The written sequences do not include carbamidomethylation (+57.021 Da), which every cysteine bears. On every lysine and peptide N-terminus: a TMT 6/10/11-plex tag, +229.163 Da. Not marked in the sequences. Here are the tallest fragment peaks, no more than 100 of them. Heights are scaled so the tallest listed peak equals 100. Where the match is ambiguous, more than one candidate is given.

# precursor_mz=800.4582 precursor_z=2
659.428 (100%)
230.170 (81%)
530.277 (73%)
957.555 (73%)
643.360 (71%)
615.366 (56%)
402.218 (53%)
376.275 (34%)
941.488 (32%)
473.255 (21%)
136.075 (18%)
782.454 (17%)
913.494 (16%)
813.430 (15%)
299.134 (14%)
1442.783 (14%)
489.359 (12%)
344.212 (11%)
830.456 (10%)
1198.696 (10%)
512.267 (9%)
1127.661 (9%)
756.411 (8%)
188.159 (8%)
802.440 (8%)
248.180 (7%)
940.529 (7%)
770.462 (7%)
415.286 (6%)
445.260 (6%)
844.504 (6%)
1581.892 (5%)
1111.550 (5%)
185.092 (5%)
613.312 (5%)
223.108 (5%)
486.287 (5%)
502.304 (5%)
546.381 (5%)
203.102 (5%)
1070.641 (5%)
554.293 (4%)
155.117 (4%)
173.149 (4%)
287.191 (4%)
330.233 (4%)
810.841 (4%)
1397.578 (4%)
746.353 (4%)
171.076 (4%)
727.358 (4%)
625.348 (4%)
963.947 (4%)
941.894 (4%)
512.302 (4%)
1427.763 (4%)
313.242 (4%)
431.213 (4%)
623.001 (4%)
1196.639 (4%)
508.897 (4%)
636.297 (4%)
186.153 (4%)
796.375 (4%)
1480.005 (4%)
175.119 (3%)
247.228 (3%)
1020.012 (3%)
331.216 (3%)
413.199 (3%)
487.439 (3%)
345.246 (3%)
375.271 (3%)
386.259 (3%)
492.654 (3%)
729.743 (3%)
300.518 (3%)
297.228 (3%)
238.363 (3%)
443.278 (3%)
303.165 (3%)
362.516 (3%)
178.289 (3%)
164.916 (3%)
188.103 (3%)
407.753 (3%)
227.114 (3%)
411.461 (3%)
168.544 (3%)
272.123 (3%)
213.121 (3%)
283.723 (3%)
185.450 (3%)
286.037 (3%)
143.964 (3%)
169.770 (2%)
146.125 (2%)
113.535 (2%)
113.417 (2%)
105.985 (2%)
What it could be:
- GDAGLP[Oxidation]GQP[Oxidation]GLK (90%)
Mods: oxidation on P6 and oxidation on P9; Chemical formula: C64[13C]8H120N16[15N]2O22; Calculated monoisotopic mass: 1598.9034 Da; Error: -0.9 ppm; Cleavages seen: 11 of 11; Species: Mus musculus; Measured neutral mass: 1598.902 Da; Order not fixed by the main ion series: none
Fragment ions: 659.43 is y4; 230.17 is cleaved tag; 530.28 is b4; 957.56 is y7; 643.36 is b5; 615.37 is a5; 402.22 is b2; 376.28 is y1; 941.49 is b8; 473.26 is b3; 913.49 is a8; 813.43 is b7; 299.13 is int(P[Oxidation]GQ); 489.36 is y2; 1198.70 is y10; 512.27 is b4-H2O; 1127.66 is y9; 756.41 is b6; 940.53 is y7-NH3; 770.46 is y5-NH3; 445.26 is a3; 844.50 is y6; 1111.55 is b10; 546.38 is y3; 1070.64 is y8; 287.19 is b1; 171.08 is int(P[Oxidation]G); 625.35 is b5-H2O

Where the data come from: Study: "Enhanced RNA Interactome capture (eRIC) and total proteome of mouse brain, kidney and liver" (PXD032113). Species: Mus musculus. Sample details: strain: C57BL/6J; genotype: wild type. Protein cleavage by trypsin. Data acquired on Orbitrap Fusion Lumos.